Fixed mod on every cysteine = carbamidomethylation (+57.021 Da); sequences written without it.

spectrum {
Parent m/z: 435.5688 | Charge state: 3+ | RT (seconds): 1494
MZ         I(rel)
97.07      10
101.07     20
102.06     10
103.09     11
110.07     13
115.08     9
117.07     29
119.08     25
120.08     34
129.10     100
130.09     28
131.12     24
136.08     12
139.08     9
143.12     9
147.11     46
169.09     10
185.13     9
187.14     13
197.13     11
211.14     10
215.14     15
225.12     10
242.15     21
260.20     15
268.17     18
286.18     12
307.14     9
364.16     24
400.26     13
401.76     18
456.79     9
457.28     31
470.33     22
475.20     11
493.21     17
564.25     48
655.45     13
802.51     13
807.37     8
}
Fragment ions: y1-H2O+ (129.10), y5+ (564.25), y1+ (147.11), y1-NH3+ (130.09), y3+ (364.16), b3-H2O+ (268.17), y4+ (493.21), b3+ (286.18), y4-H2O+ (475.20), immonium E (102.06), b2+ (185.13), y2+ (307.14), y8+ (807.37)
Suggested sequence: IATIVSGVAEGCK
Reliability: confident
Mods: only the fixed ones
Calculated mass: 1303.6806 Da
Precursor error: +3.0 ppm
Share of listed intensity explained: 44%
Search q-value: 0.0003
Source protein: Phosphoribosylformylglycinamidine cyclo-ligase (purM, B0MGP9)
Position in protein: 115-127
Taxon: Anaerostipes caccae
Precursor neutral mass: 1303.685 Da
Order not fixed by the main ion series: I1-A2, I4-V5, S6-V8

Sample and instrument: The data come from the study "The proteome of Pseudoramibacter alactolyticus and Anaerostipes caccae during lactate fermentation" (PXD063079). The study's record names Anaerostipes caccae and Pseudoramibacter alactolyticus. Proteins were digested with trypsin. Acquisition: HCD on Q Exactive.